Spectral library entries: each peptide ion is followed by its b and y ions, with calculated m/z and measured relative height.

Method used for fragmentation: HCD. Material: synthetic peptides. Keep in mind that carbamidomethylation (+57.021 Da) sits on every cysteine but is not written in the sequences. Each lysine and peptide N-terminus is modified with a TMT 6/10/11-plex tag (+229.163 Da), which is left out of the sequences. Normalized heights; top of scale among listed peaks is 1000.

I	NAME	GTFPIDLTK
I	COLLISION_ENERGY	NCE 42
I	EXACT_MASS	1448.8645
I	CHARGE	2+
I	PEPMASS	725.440
ProductMz Intensity annotation
287.192 380 b1
376.276 610 y1
388.239 1000 b2
477.323 430 y2
535.308 820 b3
590.407 640 y3
632.361 90 b4
705.434 290 y4
745.445 110 b5
818.518 80 y5
860.472 570 b6
915.571 390 y6
973.556 60 b7
1062.640 60 y7
1074.603 30 b8
1163.687 20 y8
//

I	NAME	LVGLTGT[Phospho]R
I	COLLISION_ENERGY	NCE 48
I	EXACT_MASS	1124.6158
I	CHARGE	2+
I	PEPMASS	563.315
ProductMz Intensity annotation
175.119 530 y1
343.254 1000 b1
442.323 310 b2
499.344 790 b3
612.428 270 b4
713.476 60 b5
770.497 40 b6
//

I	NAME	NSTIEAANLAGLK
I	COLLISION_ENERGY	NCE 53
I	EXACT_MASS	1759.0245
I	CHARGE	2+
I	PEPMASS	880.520
ProductMz Intensity annotation
344.213 890 b1
376.276 420 y1
431.245 890 b2
489.360 70 y2
532.293 1000 b3
546.381 120 y3
645.377 400 b4
774.419 550 b5
845.457 260 b6
916.494 50 b7
1030.537 50 b8
//

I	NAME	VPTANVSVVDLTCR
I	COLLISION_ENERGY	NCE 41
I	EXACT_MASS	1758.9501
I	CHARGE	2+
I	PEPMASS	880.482
ProductMz Intensity annotation
175.119 410 y1
329.239 810 b1
335.150 110 y2
426.291 40 b2
436.197 110 y3
527.339 80 b3
549.281 1000 y4
598.376 80 b4
664.308 100 y5
712.419 200 b5
763.377 70 y6
811.488 40 b6
862.445 60 y7
898.520 70 b7
949.477 130 y8
997.588 20 b8
1048.546 40 y9
1162.589 40 y10
1211.683 20 b10
1233.626 50 y11
1334.673 30 y12
1431.726 220 y13
//